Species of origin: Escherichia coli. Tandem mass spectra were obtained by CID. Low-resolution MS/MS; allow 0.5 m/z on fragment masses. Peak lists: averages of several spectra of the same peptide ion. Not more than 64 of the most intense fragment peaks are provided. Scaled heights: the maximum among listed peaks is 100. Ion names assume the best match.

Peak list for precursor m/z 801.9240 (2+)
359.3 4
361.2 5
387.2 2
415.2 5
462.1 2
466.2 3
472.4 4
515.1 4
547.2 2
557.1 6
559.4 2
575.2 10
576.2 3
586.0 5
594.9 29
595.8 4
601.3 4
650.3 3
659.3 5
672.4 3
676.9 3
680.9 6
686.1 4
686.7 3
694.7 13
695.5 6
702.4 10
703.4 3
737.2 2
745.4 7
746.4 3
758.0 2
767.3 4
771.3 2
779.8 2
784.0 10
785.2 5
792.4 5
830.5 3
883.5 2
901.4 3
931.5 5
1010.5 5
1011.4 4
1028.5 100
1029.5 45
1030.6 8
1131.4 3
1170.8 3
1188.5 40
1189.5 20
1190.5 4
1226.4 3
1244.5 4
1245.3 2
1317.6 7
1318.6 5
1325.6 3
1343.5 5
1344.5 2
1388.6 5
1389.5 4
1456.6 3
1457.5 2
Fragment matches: y_3 +VLK = 359.3 | y_4 +I = 472.4 | y_5 +E = 601.3 | y_6 +T = 702.4 | y_7 +Q = 830.5 | y_8 +T = 931.5 | y_8^2+ = 466.2 | y_9 +P = 1028.5 | y_10 +C[Carbamidomethyl] = 1188.5 | y_10^2+ = 594.9 | y_11 +E = 1317.6 | y_11^2+ = 659.3 | y_12 +A = 1388.6 | y_12^2+ = 694.7 | b_4 = 415.2 | b_5 +C[Carbamidomethyl] = 575.2 | b_8 +PTQ = 901.4 | b_10 +TE = 1131.4 | b_11 +I = 1244.5 | b_12 +V = 1343.5 | b_13 +L = 1456.6 | y_9-H2O = 1010.5 | b_5-H2O = 557.1 | b_12-H2O = 1325.6 | a_4 = 387.2 | a_5 = 547.2 | b_5 iso1 = 576.2 | y_6 iso1 = 703.4 | y_9-H2O iso1 = 1011.4 | y_9 iso1 = 1029.5 | y_10 iso1 = 1189.5 | b_11 iso1 = 1245.3 | y_11 iso1 = 1318.6 | b_12 iso1 = 1344.5 | y_12 iso1 = 1389.5 | b_13 iso1 = 1457.5
Putative peptide: ITAEC[Carbamidomethyl]PTQTEIVLK (prob. 0.99)
Chemical formula: C69H119N17O24S
Monoisotopic mass: 1601.8335 Da
Bond coverage: 12 of 13
Source protein: Large ribosomal subunit protein uL6 (rplF, P0AG55)
Organism: Escherichia coli